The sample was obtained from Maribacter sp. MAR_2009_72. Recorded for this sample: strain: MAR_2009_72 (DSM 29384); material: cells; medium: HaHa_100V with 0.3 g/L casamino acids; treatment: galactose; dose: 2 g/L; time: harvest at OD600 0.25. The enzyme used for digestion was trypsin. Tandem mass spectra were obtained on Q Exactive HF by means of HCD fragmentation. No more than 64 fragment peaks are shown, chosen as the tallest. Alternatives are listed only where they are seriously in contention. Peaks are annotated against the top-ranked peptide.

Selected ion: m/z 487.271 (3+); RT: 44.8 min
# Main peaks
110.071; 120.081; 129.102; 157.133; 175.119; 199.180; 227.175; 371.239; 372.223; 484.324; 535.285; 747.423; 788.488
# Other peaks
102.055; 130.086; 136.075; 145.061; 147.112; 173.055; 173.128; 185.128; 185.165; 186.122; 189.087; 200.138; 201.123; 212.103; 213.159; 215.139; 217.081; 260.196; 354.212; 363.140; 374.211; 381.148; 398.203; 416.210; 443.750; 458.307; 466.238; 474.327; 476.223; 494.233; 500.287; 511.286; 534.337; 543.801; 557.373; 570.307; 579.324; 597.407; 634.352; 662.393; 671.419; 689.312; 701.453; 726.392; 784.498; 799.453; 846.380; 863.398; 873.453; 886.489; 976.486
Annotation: 102.055 (a_1+) | 110.071 (Imm-H) | 175.119 (y_1+) | 186.122 (y_3++) | 354.212 (y_3-NH3+) | 363.140 (b_3-H2O+) | 371.239 (y_3+) | 381.148 (b_3+) | 466.238 (a_4+) | 476.223 (b_4-H2O+) | 484.324 (y_4+) | 494.233 (b_4+) | 597.407 (y_5+) | 634.352 (b_12-H2O++) | 846.380 (b_8-NH3+) | 863.398 (b_8+) | 976.486 (b_9+)
Best candidate: ENHLPTGNLIPVR
Chance of being right: 0.99
Mods: none
Formula: C64H106N20O19
Calculated mass: 1458.7943 Da
Observed mass: 1458.791 Da
Order taken from the database: E1-H3, P5-N8, P11-V12